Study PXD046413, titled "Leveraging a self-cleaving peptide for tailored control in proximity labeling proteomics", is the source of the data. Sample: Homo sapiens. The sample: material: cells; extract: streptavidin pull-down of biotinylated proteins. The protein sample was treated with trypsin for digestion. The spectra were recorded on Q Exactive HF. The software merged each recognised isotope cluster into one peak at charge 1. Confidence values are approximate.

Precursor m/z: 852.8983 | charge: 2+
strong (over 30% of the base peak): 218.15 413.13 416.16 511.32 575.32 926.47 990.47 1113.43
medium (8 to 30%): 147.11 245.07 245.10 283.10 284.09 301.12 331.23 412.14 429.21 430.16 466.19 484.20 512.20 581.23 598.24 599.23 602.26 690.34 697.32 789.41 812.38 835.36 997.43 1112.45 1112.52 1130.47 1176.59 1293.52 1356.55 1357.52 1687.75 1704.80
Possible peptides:
1. QGDEVSVHYDPM(ox)IAK [confident]
PTMs: oxidation on M12
Formula: C73H113N19O26S
Calculated monoisotopic mass: 1703.7825 Da
Precursor mass error: -0.3 ppm
Matched intensity: 74%
Bonds covered: 8 of 14
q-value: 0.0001
Precursor neutral mass: 1703.782 Da
Interpreted peaks: 147.11 (y1), 218.15 (y2), 331.23 (y3), 575.32 (y5), 690.34 (y6), 990.47 (y8), 301.12 (b3), 430.16 (b4), 1130.47 (b10), 511.32 (y5-CH4SO), 789.41 (y7-CH4SO), 926.47 (y8-CH4SO), 283.10 (b3-H2O), 284.09 (b3-NH3), 412.14 (b4-H2O), 413.13 (b4-NH3), 512.20 (b5-NH3), 598.24 (b6-H2O), 599.23 (b6-NH3), 697.32 (b7-H2O), 835.36 (b8-NH3), 997.43 (b9-H2O), 1112.45 (b10-H2O), 1356.55 (b12-H2O), 1357.52 (b12-NH3), 245.10 (internal-PM(ox)), 416.16 (internal-HYD), 429.21 (internal-PM(ox)IA)